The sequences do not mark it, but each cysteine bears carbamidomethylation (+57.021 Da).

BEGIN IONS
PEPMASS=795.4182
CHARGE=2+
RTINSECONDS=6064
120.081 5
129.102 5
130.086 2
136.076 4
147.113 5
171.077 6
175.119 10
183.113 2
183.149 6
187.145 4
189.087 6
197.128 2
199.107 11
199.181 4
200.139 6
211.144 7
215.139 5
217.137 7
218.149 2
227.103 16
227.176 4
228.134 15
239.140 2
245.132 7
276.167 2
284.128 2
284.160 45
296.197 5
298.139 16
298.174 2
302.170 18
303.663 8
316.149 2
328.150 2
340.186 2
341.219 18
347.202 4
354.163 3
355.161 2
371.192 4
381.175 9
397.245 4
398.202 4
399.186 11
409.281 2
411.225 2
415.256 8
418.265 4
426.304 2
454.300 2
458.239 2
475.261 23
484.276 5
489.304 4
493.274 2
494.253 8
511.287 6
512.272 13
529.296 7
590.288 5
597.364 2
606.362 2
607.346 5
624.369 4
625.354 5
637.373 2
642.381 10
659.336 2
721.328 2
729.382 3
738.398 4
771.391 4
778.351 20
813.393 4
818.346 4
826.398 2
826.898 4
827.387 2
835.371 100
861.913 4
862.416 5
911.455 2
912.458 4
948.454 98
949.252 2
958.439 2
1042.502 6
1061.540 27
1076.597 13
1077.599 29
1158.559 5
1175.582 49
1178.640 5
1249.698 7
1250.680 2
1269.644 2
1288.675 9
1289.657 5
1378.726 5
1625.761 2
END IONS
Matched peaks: 175.12 is y1 +R | 276.17 is y2 +T | 347.20 is y3 +A | 475.26 is y4 +Q | 590.29 is y5 +D | 721.33 is y6 +M | 778.35 is y7 +G | 835.37 is y8 +G | 948.45 is y9 +L | 1061.54 is y10 +I | 1175.58 is y11 +N | 1288.68 is y12 +L | 189.09 is b2 +ST | 302.17 is b3 +L | 415.26 is b4 +L | 529.30 is b5 +N | 642.38 is b6 +I | 458.24 is y4-NH3 | 818.35 is y8-NH3 | 1158.56 is y11-NH3 | 171.08 is b2-H2O | 284.16 is b3-H2O | 397.25 is b4-H2O | 511.29 is b5-H2O | 512.27 is b5-NH3 | 624.37 is b6-H2O | 625.35 is b6-NH3 | 187.15 is internal TL-CO | 197.13 is internal TL-H2O | 199.18 is internal LL-CO | 200.14 is internal LN-CO | 215.14 is internal TL | 227.18 is internal LL | 228.13 is internal LN | 341.22 is internal LLN | 454.30 is internal LLNI
Possible peptides:
1. STLLNILGGMDQATR - 0.99
Calculated mass: 1588.8243 Da; Bonds covered: 13 of 14; Observed mass: 1588.822 Da; Stretches of unproven order: S1-T2
Another precursor seems to contribute: IPEATPTELFASLAK, 2+, precursor 794.44. Ions: 147.11 is y1 | 211.14 is b2 | 218.15 is y2 | 340.19 is b3 | 411.23 is b4 | 418.27 is y4 | 489.30 is y5 | 1076.60 is y10

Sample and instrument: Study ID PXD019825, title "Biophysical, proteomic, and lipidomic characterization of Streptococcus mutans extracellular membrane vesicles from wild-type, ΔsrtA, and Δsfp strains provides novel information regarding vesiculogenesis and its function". Material from Streptococcus mutans serotype C was analysed. Recorded for this sample: material: cytoplasmic membrane; medium: Terleckyj defined medium; genotype: wild type. enzyme=trypsin. Analysis was carried out on Q Exactive HF.